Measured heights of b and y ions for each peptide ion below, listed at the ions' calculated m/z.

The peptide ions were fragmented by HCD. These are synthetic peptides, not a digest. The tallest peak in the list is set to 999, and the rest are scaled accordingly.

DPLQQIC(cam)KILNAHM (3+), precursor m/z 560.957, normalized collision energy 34
150.058 130 y1
213.087 941 b2
287.117 854 y2
293.144 14 y5^2+
326.171 449 b3
349.686 43 y6^2+
358.154 275 y3
413.734 217 y7^2+
454.230 290 b4
472.197 536 y4
493.749 463 y8^2+
548.795 58 b9^2+
550.291 318 y9^2+
582.288 261 b5
585.281 999 y5
614.320 521 y10^2+
662.358 29 b11^2+
678.350 782 y11^2+
695.372 261 b6
697.877 29 b12^2+
698.365 507 y6
734.892 883 y12^2+
783.418 72 y13^2+
826.460 232 y7
855.403 116 b7
983.498 43 b8
986.491 246 y8
1096.582 29 b9
1099.575 130 y9
1227.634 43 y10

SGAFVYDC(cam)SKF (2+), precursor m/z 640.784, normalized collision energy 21
145.061 100 b2
166.086 90 y1
216.098 290 b3
294.181 50 y2
363.166 390 b4
381.213 30 y3
459.705 20 y7^2+
462.235 460 b5
533.239 100 y8^2+
541.244 80 y4
558.245 70 b10^2+
568.758 40 y9^2+
625.298 100 b6
656.271 210 y5
740.325 40 b7
819.334 999 y6
900.356 40 b8
918.403 559 y7
1065.471 230 y8
1115.483 70 b10
1136.508 30 y9

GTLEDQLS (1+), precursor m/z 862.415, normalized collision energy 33
106.050 243 y1
159.076 270 b2
219.134 162 y2
272.160 486 b3
347.193 162 y3
401.203 999 b4
516.230 567 b5
644.289 405 b6
704.346 135 y6
757.373 270 b7

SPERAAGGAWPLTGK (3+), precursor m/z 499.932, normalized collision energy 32
147.113 60 y1
185.092 20 b2
204.134 90 y2
235.622 20 b4^2+
258.163 260 y5^2+
271.140 10 b5^2+
305.182 320 y3
306.659 20 b6^2+
335.169 10 b7^2+
351.203 50 y6^2+
363.680 40 b8^2+
399.199 30 b9^2+
418.266 120 y4
470.236 40 b4
492.238 50 b10^2+
515.319 999 y5
540.765 10 b11^2+
541.273 40 b5
592.830 20 y12^2+
612.310 50 b6
657.352 110 y13^2+
669.331 60 b7
701.398 140 y6
705.878 70 y14^2+
726.353 190 b8
772.435 20 y7
797.390 649 b9
886.478 40 y9
983.469 90 b10

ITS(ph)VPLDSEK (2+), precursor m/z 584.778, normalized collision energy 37
147.113 150 y1
215.139 120 b2
276.155 30 y2
344.679 120 y6^2+
363.187 170 y3
382.137 30 b3
478.214 160 y4
591.298 70 y5
688.351 999 y6
787.420 50 y7

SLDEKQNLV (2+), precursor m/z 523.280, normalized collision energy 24
118.086 180 y1
201.123 519 b2
231.170 80 y2
316.150 110 b3
408.198 230 b7^2+
445.193 80 b4
464.740 390 b8^2+
473.272 20 y4
479.764 40 y8^2+
601.367 90 y5
701.346 60 b6
730.409 140 y6
815.389 739 b7
845.436 999 y7
928.473 330 b8

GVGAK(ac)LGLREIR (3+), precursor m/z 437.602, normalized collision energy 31
157.097 60 b2
175.119 50 y1
214.119 10 b3
288.203 40 y2
372.230 40 y6^2+
417.246 10 y3
428.772 70 y7^2+
513.825 100 y8^2+
549.343 70 y9^2+
568.843 10 b11^2+
577.854 999 y10^2+

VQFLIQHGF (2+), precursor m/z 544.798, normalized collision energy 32
166.086 60 y1
223.108 30 y2
228.134 999 b2
301.158 20 y5^2+
357.700 20 y6^2+
360.167 819 y3
375.203 240 b3
488.225 240 y4
495.264 20 y8^2+
601.309 370 y5
714.393 340 y6
861.462 969 y7
989.520 50 y8